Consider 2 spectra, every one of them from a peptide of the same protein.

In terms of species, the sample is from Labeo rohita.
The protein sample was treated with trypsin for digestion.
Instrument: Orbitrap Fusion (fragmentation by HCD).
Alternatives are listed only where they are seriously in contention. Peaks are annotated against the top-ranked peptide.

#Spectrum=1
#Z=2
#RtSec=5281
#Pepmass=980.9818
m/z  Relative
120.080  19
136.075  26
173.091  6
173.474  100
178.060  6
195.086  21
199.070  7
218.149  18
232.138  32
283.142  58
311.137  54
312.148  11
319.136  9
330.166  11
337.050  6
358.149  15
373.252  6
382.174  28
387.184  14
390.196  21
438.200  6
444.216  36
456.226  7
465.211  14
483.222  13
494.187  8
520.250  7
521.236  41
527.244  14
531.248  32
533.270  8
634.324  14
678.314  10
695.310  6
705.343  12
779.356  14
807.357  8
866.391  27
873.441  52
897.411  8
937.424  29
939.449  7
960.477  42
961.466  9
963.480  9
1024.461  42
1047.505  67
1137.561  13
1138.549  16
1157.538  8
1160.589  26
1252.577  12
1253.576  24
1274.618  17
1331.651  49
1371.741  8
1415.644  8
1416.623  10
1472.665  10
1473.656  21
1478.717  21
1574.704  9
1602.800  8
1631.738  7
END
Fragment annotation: 218.149 y2 | 390.196 y4 | 521.236 y5 | 634.324 y6 | 873.441 y9 | 960.477 y10 | 1047.505 y11 | 1160.589 y12 | 1274.618 y13 | 1331.651 y14 | 1478.717 y15 | 311.137 b2 | 382.174 b3 | 483.222 b4 | 465.211 b4-H2O | 897.411 b8-NH3 | 283.142 a2 | 173.091 int AT | 319.136 int FGN | 120.080 Imm-F | 136.075 Imm-Y
Best candidate: YFATFGNLSSPAAIMGN[Deamidated]AK, near certain, 98%

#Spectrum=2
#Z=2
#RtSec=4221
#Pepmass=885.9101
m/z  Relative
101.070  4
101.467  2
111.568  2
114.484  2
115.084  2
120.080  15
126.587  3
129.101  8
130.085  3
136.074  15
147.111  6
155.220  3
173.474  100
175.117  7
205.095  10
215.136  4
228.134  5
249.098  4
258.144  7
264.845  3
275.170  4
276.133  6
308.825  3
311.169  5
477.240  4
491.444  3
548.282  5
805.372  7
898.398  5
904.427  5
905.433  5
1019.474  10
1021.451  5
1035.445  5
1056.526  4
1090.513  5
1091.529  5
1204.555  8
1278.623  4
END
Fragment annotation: 147.111 y1 | 275.170 y2 | 477.240 y3 | 548.282 y4 | 805.372 y6 | 1019.474 y8 | 1090.513 y9 | 1204.555 y10 | 205.095 b2 | 276.133 b3 | 129.101 y1-H2O | 130.085 y1-NH3 | 258.144 y2-NH3 | 101.070 Imm-Q | 120.080 Imm-F
Best candidate: FGASGFNADVQEAW[Oxidation]QK, very likely, 90%

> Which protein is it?
Hemoglobin subunit beta-like protein (ROHU_017594, A0A498MT06).

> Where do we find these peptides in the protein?
YFATFGNLSSPAAIMGNAK (42-60), FGASGFNADVQEAWQK (119-134).

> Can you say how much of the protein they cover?
The sequence coverage is 35 of 148 residues, equal to 24%.